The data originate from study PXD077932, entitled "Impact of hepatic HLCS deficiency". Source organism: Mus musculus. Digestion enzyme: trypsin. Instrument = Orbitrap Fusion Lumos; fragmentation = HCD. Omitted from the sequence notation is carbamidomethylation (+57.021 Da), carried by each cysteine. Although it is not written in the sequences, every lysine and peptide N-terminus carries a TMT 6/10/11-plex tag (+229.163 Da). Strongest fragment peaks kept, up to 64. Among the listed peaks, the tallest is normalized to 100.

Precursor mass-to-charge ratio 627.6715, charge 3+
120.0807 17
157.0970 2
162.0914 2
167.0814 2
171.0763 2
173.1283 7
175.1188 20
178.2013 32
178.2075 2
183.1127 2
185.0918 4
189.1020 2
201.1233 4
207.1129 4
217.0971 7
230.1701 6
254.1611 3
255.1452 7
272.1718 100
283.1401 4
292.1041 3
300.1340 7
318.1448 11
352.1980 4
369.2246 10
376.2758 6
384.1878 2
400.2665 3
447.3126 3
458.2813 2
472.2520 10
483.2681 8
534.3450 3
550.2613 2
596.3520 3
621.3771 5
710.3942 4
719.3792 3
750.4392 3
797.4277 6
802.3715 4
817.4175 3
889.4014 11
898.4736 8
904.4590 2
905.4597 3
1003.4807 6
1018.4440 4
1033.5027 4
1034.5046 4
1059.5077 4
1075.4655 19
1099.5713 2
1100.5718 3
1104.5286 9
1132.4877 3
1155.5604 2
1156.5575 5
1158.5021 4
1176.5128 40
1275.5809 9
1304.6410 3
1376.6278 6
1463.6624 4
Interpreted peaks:
376.2758 y1+
447.3126 y2+
534.3450 y3+
621.3771 y4+
458.2813 b2+
719.3792 b5+
904.4590 b7+
1033.5027 b8+
230.1701 whole tag
1034.5046 b8+ isotope
What it could be: {"EVSSSGQEVQSSAK": "90%"}
Modifications: only the fixed ones
Molecular formula: C72[13C]8H135N19[15N]2O30
Matched intensity: 8%
Cleavages seen: 8 of 13
Protein: Keratin, type I cytoskeletal 9 (KRT9, P35527)
Protein positions: 355-368
Cleavage: one end was not made by the enzyme